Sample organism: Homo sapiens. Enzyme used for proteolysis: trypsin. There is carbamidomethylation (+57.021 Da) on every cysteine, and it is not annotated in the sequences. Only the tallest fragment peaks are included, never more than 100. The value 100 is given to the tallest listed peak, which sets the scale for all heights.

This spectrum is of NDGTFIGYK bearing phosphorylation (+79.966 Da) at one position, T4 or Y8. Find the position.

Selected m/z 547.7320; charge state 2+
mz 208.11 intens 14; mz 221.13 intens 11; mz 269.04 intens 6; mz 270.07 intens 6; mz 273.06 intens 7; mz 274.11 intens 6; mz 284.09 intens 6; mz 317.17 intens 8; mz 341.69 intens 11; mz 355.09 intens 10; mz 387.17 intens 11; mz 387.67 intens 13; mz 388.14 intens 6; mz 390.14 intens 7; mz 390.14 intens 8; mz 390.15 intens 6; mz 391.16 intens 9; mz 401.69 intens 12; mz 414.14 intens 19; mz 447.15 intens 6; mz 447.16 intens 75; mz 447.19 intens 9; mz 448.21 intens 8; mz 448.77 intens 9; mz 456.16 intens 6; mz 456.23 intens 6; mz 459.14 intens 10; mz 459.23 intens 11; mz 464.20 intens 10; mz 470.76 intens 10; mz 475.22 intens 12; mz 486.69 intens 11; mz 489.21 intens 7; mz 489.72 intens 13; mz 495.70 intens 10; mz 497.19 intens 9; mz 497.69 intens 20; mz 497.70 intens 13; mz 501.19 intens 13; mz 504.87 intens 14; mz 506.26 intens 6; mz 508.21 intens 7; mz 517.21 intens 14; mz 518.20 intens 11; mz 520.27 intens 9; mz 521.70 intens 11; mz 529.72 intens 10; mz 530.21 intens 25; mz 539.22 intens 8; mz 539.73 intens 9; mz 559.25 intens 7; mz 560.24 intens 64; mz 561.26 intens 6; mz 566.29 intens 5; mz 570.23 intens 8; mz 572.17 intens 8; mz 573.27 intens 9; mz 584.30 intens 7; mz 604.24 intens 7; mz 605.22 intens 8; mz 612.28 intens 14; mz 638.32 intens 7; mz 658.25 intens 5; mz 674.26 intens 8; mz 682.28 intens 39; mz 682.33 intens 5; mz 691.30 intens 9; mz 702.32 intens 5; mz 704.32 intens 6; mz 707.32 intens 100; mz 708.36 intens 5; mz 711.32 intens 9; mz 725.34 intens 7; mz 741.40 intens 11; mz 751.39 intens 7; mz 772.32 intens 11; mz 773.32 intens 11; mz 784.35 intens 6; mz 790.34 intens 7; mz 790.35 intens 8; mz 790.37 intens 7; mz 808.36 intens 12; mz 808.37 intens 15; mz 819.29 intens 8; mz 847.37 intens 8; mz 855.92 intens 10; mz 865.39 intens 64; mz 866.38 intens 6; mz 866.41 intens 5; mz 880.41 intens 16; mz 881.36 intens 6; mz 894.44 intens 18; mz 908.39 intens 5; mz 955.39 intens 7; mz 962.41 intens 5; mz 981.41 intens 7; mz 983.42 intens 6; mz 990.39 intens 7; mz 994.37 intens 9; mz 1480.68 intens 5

NDGTFIGY(+79.97)K, modified at Y8. Supporting ion data: y3 at 447.16, y4 at 560.24 and y5 at 707.32. Fit: Y8, not T4.

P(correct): 99%
Fragment assignments:
* 270.07 = b3-NH3
* 388.14 = b4
* 390.14 = y2
* 414.14 = int(IGY(+79.97))
* 447.16 = y3
* 517.21 = b5-H2O
* 518.20 = b5-NH3
* 539.22 = precursor-NH3++
* 560.24 = y4
* 707.32 = y5
* 790.35 = y6-H2O
* 808.36 = y6
* 847.37 = y7-H2O
* 865.39 = y7
* 962.41 = y8-H2O